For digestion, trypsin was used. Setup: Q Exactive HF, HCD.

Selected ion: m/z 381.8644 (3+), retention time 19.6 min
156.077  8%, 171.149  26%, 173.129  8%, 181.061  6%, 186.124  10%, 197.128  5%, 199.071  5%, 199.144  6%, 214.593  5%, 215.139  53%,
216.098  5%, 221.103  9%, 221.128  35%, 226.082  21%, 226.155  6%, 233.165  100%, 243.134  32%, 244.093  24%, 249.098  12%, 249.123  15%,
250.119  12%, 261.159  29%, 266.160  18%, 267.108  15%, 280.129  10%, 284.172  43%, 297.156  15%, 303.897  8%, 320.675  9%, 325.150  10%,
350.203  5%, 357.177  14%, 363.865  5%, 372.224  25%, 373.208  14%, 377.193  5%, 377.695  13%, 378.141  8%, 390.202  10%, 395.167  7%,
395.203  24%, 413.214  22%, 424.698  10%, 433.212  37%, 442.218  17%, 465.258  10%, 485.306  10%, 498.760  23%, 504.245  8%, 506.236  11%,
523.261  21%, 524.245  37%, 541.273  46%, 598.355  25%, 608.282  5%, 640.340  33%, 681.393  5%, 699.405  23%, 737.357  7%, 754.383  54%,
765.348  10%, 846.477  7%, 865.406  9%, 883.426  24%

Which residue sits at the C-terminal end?
Lysine, K.

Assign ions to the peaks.
  284.172 y2 +HK
  413.214 y3 +E
  541.273 y4 +Q
  640.340 y5 +V
  320.675 y5++
  754.383 y6 +N
  377.695 y6++
  883.426 y7 +E
  442.218 y7++
  498.760 y8++ +L
  261.159 b2 +FL
  390.202 b3 +E
  504.245 b4 +N
  266.160 y2-H2O
  395.203 y3-H2O
  523.261 y4-H2O
  524.245 y4-NH3
  737.357 y6-NH3
  433.212 y7-H2O++
  233.165 a2
  215.139 internal LE-CO
  216.098 internal EN-CO
  226.082 internal EN-H2O
  243.134 internal LE
  244.093 internal EN
  249.098 internal EH-H2O
  267.108 internal EH
  357.177 internal LEN
  395.167 internal QEH

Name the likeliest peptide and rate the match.
- FLENVQEHK (secure, 99%)